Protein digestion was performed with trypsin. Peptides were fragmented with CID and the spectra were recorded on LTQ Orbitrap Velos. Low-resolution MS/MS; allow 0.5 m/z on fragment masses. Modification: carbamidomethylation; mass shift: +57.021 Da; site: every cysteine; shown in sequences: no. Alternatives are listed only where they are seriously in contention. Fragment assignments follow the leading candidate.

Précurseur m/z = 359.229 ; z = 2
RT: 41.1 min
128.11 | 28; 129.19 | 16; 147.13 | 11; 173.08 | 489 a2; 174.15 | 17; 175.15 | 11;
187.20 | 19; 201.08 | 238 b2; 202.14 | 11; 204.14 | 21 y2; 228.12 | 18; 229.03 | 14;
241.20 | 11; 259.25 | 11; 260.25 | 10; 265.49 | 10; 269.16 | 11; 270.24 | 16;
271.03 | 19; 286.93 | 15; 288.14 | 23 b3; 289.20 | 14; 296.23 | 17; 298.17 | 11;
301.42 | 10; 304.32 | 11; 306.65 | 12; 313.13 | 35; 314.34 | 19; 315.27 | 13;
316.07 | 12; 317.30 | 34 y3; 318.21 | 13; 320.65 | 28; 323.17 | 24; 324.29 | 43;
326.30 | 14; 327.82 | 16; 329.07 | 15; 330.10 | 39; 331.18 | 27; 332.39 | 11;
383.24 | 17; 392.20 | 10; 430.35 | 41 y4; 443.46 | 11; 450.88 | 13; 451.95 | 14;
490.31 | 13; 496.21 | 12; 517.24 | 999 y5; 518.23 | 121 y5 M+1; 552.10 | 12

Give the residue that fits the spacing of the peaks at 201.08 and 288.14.
With a residue mass of 87.03, serine (S) matches the gap of 87.06.

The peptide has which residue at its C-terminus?
Residue: lysine (K).

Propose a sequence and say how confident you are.
SISLIGK (99%)